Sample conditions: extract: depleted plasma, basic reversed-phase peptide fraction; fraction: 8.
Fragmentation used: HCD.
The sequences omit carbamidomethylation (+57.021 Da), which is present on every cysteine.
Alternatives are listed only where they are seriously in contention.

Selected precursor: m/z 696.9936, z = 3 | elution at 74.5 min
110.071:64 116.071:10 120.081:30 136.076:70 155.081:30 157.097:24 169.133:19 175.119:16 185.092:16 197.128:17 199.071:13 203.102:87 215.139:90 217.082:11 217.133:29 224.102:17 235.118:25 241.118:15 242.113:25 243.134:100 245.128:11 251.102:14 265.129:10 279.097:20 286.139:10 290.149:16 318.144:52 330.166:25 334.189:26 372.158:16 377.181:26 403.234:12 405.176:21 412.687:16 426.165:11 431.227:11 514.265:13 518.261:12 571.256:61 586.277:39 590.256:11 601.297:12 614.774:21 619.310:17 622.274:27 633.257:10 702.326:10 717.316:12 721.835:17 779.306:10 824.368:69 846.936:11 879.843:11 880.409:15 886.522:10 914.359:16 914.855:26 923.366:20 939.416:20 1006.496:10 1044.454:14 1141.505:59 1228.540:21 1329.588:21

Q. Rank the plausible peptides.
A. IESPGYLTSPGYPHSYHPS
Est. probability: 99%

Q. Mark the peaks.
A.
y2 203.102
y5 590.256
y7 824.368
y7++ 412.687
y9 1044.454
y10 1141.505
y10++ 571.256
y11 1228.540
y11++ 614.774
y12 1329.588
y13++ 721.835
y16++ 880.409
b2 243.134
b3 330.166
y2-H2O 185.092
a2 215.139
internal-PG 155.081
internal-ES-H2O 199.071
internal-ES 217.082
internal-SPG-H2O 224.102
internal-PH 235.118
internal-SPG 242.113
internal-SY 251.102
internal-TSP 286.139
internal-PGY 318.144
internal-SPGY 405.176
internal-PGYL 431.227
internal-PGYLTS 619.310
internal-PHSYH 622.274
H immonium 110.071
Y immonium 136.076

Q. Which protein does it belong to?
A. Neuropilin-1 (NRP1, O14786), residues 33 to 51.

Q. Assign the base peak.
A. m/z 243.134 is due to b2, that is, the first 2 residues (IE), charge 1+.

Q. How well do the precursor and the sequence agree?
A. The error is 0.0 ppm, given a calculated m/z of 696.9936.

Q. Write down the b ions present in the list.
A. b2 and b3.